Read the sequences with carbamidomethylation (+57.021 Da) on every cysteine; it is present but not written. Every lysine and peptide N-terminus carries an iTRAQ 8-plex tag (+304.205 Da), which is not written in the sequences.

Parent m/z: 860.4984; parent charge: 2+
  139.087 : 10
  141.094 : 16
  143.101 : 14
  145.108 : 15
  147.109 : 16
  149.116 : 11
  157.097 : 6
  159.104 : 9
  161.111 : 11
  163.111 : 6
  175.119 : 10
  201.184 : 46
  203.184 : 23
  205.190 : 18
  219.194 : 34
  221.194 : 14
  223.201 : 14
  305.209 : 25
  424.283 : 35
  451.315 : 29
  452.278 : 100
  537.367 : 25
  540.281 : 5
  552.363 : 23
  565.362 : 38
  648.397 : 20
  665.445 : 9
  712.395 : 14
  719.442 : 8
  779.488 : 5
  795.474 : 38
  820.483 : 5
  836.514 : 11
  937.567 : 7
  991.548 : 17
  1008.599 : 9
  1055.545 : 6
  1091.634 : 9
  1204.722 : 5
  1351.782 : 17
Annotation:
451.315	y1 +K
552.363	y2 +T
665.445	y3 +L
779.488	y4 +N
836.514	y5 +G
1008.599	y7 +AT
452.278	b1 +F
565.362	b2 +I
712.395	b3 +M[Oxidation]
1055.545	b7
1091.634	y8-CH4SO
648.397	b3-CH4SO
820.483	b5-CH4SO
991.548	b7-CH4SO
424.283	a1
537.367	a2
305.209	tag ion
Peptide matches: {"FIM[Oxidation]ATGNLTK": "99%"}
PTMs: oxidation on M3
Error: -1.6 ppm
Intensity explained: 52%
Source protein: Rab GDP dissociation inhibitor (PTTT1_LOCUS21044, A0A8J9S678)
Species: Phaeodactylum tricornutum

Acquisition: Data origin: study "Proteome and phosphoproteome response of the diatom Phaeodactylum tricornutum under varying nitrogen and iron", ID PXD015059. The sample derives from Phaeodactylum tricornutum. Sample conditions: material: cells. The peptides result from digestion with trypsin. Data were collected on LTQ Orbitrap Velos.